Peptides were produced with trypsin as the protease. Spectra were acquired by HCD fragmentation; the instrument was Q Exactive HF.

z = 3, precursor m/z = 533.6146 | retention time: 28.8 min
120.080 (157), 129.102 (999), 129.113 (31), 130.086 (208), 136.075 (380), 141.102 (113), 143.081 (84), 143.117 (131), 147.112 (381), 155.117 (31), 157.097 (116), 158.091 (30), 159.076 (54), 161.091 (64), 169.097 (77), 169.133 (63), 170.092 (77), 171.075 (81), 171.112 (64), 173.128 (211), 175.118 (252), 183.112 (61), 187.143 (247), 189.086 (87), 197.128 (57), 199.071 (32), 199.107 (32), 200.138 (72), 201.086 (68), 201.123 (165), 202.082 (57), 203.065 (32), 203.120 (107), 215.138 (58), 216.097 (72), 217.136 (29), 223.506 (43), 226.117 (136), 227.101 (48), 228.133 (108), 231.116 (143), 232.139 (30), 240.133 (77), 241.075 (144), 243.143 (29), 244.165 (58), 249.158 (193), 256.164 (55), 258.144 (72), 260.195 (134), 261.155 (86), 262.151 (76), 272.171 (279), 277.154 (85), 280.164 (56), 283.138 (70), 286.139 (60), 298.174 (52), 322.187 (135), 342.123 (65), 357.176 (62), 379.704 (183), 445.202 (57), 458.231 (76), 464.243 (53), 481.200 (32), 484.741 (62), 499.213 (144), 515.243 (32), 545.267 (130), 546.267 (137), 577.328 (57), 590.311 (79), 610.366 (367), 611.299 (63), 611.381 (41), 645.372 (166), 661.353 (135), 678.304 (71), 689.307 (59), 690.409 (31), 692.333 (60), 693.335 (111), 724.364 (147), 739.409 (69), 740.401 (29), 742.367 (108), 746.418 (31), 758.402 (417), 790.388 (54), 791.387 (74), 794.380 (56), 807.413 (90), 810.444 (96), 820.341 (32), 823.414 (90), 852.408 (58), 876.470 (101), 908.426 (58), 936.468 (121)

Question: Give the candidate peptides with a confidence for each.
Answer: DSNKPVTVPANSEIK (confident, 99%)

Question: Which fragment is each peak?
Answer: [(129.102, "y1-H2O"), (130.086, "y1-NH3"), (147.112, "y1"), (203.065, "b2"), (260.195, "y2"), (379.704, "y7++"), (445.202, "b4"), (590.311, "y5"), (661.353, "y6"), (724.364, "b7-H2O"), (742.367, "b7"), (758.402, "y7")]

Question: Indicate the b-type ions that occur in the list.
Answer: b2, b4 and b7.

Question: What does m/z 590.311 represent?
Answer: m/z: 590.311 | Ion: y5 | Description: the last 5 residues (NSEIK), charge 1+

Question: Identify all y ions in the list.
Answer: y1, y2, y5, y6 and y7.

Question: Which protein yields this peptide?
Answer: Zinc finger protein 638 (Znf638, Q61464), residues 852 to 866; the same sequence is also encoded elsewhere (other genes: 1).